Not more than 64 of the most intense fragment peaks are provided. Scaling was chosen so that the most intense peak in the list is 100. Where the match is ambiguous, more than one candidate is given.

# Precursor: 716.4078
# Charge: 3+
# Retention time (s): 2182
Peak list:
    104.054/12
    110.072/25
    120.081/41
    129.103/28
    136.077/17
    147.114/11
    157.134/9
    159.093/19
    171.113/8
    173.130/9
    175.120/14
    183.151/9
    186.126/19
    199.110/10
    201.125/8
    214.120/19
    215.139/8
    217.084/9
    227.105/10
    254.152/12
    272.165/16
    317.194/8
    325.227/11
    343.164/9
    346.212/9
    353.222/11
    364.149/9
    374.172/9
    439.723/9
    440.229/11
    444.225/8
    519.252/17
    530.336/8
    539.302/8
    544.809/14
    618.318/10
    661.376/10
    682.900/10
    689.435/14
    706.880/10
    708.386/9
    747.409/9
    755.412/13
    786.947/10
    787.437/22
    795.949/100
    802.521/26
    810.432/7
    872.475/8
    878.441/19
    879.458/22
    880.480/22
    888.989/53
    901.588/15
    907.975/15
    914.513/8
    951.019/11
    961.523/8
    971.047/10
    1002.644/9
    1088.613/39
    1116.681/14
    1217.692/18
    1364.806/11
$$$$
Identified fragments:
175.120 → y1
689.435 → y6
802.521 → y7
901.588 → y8
1002.644 → y9
1116.681 → y10
1364.806 → y12
682.900 → y12^2
795.949 → y14^2
888.989 → y15^2
171.113 → b2
272.165 → b3
186.126 → y3-H2O^2
786.947 → y14-H2O^2
787.437 → y14-NH3^2
880.480 → y15-NH3^2
254.152 → b3-H2O
353.222 → b4-H2O
539.302 → b5-H2O
173.130 → int(TV-CO)
199.110 → int(PE-CO)
201.125 → int(TV)
215.139 → int(LT)
227.105 → int(PE)
374.172 → int(PEF)
444.225 → int(GTVW)
120.081 → Imm-F
159.093 → Imm-W
Best hit: LGTVWPEFTNTVLATKLTR, 0.99
Modifications: none
Monoisotopic mass: 2146.1786 Da
Mass error: +10.7 ppm
Share of listed intensity explained: 52%
Cleavages seen: 11 of 18
Protein match: 4Fe-4S ferredoxin, iron-sulphur binding, conserved site (DEACI_1303, A0A8S0X498)
Protein positions: 142-160
Organism: Acididesulfobacillus acetoxydans
Neutral mass: 2146.202 Da
Order not fixed by the main ion series: L1-G2, P6-E7, F8-T9, A14-T18

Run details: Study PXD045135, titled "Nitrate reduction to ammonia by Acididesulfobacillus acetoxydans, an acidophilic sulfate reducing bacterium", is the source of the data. The sample derives from Acididesulfobacillus acetoxydans. Experimental condition: strain: DSM 29876; material: cells; medium: anoxic basal medium with glycerol and yeast extract; time: mid-exponential phase; treatment: nitrate as electron acceptor (20 mM nitrate). The proteins were cleaved with trypsin. Acquired on Orbitrap Exploris 480 with HCD.